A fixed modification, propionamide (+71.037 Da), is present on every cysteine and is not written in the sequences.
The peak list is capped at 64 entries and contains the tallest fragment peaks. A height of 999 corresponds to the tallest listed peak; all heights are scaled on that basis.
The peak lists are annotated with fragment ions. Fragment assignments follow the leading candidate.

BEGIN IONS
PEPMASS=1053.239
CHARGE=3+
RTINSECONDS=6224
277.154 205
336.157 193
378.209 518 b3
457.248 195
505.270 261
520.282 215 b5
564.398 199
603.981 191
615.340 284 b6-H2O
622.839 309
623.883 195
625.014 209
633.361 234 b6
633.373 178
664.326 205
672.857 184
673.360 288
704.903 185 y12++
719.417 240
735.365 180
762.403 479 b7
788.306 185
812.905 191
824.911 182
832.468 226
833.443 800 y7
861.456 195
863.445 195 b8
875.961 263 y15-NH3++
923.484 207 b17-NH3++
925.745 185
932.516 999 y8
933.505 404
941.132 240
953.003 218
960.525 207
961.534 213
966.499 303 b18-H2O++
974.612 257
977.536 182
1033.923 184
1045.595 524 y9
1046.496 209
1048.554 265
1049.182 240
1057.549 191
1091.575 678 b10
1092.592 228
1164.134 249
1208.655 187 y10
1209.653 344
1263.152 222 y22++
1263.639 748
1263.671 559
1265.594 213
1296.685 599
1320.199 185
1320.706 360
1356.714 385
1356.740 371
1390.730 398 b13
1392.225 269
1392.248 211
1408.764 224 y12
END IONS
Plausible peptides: {"TYLAALETLDNGKPYVISYLVDLDMVLK": "highly likely"}
Theoretical neutral mass: 3156.6668 Da
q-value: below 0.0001
Residues the ladder does not order: T1-L3, L9-D10, N11-K13, P14-V16, I17-S18, D22-K28

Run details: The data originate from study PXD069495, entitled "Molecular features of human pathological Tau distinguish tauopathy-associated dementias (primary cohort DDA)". Biological source: Homo sapiens. The sample: material: cerebral cortex; clinical group: Alzheimer disease; extract: sarkosyl-insoluble fraction. Proteins were cut into peptides with trypsin. The data come from timsTOF Pro.